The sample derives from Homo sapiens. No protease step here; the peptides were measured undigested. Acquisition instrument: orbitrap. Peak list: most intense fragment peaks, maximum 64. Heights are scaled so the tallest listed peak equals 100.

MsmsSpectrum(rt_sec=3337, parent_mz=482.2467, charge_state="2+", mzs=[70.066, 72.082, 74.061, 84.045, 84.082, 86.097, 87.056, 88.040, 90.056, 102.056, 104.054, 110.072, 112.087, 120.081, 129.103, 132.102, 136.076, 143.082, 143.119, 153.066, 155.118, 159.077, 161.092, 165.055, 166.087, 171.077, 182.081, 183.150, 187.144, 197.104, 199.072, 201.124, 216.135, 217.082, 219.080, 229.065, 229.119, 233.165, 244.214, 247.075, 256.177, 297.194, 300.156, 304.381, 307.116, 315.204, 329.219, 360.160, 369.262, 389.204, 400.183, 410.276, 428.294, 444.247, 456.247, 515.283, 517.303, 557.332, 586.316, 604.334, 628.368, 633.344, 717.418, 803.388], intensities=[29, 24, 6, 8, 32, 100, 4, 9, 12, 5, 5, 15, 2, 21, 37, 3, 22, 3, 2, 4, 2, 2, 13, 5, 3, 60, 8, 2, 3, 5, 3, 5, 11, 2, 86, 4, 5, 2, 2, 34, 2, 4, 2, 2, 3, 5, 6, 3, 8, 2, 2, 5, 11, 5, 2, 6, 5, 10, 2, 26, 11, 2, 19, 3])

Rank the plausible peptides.
DMLSKVEAA (very strong, 99%)

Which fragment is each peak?
imm V at 72.082, imm E-H2O at 84.045, imm K-NH3 at 84.082, imm L/I at 86.097, a1 at 88.040, y1 at 90.056, imm E at 102.056, imm M at 104.054, y2-H2O at 143.082, y2 at 161.092, internal-LS at 201.124, internal-SK at 216.135, a2 at 219.080, b2-H2O at 229.065, internal-VE at 229.119, b2 at 247.075, internal-SKV-H2O at 297.194, internal-VEA at 300.156, internal-SKV at 315.204, internal-LSK at 329.219, b3 at 360.160, y4 at 389.204, internal-SKVE at 444.247, y5 at 517.303, y6-H2O at 586.316, y6 at 604.334, y7 at 717.418, b7 at 803.388